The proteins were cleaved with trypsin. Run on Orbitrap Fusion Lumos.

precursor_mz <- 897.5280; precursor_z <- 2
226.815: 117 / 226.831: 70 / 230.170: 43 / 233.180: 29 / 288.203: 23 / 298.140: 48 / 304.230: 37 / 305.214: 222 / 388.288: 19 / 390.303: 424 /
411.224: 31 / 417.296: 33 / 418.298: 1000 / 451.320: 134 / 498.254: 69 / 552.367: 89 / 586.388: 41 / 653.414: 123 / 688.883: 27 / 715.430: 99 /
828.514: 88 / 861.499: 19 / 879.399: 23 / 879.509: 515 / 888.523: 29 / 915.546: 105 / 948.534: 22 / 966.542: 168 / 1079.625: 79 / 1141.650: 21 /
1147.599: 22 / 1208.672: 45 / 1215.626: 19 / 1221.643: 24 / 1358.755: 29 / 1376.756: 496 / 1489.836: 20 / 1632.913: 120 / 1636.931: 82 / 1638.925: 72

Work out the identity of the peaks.
b(1) 418.30; y(5) 879.51; y(10) 1376.76; a(1) 390.30; whole tag 305.21; y(6) 966.54; y(1) 451.32; y(3) 653.41; b(6) 915.55; b(4) 715.43; y(2) 552.37; b(5) 828.51; y(7) 1079.63; PAELS internal 498.25; PAE internal 298.14; y(8) 1208.67; b(3) 586.39; PAEL internal 411.22; y(10)-H2O 1358.76; p-H2O++ 888.52; y(10)++ 688.88; y(6)-H2O 948.53; b(8) 1141.65; y(5)-H2O 861.50

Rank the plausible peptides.
1. (tmtpro)-IPAELSPETTK(tmtpro) (99%)